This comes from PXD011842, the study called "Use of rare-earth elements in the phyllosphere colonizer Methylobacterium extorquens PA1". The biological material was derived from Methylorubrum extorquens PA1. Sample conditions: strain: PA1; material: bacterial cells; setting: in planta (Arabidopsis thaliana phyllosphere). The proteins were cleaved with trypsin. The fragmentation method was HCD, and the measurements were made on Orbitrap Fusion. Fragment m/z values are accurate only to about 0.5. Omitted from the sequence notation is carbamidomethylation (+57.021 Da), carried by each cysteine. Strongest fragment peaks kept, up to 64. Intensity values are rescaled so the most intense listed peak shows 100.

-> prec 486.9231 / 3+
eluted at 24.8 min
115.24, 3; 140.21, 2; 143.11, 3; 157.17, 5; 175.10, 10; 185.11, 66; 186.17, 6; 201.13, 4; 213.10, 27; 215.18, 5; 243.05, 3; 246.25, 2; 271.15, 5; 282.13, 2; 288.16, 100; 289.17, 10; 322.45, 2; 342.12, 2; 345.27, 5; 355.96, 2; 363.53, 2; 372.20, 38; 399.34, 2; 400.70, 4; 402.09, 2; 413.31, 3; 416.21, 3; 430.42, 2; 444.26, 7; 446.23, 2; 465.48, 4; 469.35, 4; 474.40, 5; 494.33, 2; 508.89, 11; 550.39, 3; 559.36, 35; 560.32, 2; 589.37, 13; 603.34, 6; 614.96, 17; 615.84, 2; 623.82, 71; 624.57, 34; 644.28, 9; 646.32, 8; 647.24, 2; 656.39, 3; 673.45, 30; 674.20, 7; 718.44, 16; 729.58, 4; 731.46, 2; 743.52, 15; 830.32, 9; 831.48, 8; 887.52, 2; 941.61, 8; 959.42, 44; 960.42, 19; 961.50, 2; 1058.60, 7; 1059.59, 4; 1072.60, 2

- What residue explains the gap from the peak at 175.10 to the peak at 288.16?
  Gap of 113.06 observed, consistent with residue mass 113.08 for leucine or isoleucine (L/I).

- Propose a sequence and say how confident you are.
  LVETSERPSGDLR
Est. probability: 99%

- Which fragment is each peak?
  175.10: y1 | 185.11: a2 | 213.10: b2 | 271.15: y2-NH3 | 288.16: y2 | 342.12: b3 | 400.70: y7^2+ | 465.48: y8^2+ | 508.89: y9^2+ | 559.36: y10^2+ | 614.96: y11-H2O^2+ | 623.82: y11^2+ | 644.28: y6 | 673.45: y12^2+

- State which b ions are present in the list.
  b2 and b3.

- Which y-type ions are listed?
  y1, y2, y6, y7, y8, y9, y10, y11 and y12.

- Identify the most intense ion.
  m/z 288.16, ion y2, the last 2 residues (LR), charge 1+.